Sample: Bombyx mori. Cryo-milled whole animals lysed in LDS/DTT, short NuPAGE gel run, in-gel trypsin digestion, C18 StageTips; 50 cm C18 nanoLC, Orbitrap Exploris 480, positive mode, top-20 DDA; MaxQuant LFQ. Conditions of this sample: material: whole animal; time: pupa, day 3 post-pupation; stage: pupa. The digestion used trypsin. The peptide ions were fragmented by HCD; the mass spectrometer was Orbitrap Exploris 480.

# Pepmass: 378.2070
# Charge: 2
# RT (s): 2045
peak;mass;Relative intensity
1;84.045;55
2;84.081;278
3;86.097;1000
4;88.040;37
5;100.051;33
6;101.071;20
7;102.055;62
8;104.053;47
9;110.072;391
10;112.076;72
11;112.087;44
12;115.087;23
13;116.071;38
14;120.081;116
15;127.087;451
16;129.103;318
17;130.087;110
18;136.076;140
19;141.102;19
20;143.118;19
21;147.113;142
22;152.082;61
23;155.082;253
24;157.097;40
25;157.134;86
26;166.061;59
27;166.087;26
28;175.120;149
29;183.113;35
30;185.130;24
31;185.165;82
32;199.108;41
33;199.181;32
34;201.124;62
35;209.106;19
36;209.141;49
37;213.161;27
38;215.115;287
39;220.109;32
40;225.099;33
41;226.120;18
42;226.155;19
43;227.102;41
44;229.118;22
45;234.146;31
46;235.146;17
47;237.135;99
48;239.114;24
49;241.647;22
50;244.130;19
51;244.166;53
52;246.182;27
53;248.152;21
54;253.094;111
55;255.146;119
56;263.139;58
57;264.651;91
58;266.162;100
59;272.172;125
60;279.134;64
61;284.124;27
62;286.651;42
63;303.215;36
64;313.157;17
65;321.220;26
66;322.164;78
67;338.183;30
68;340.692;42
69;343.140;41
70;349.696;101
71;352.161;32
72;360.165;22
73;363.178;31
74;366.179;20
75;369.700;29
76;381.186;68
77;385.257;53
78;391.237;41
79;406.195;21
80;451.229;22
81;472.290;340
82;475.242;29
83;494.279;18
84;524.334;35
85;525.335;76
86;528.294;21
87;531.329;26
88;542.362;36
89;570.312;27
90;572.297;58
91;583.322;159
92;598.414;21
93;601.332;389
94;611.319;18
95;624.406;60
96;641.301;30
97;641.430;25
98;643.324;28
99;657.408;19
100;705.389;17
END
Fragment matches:
- y1, 175.120
- y2, 272.172
- y3, 385.257
- y4, 472.290
- y5, 601.332
- y6++, 349.696
- b2, 155.082
- b3, 284.124
- y2-NH3, 255.146
- y5-H2O, 583.322
- y6-H2O++, 340.692
- a2, 127.087
- imm(E-H2O), 84.045
- imm(L/I), 86.097
- imm(E), 102.055
- imm(R-NH3), 112.087
Leading candidate: GPESLPR
How sure: near certain, 99%
Modifications: none
Precursor mass error: +2.8 ppm
Cleavages seen: 6 of 6
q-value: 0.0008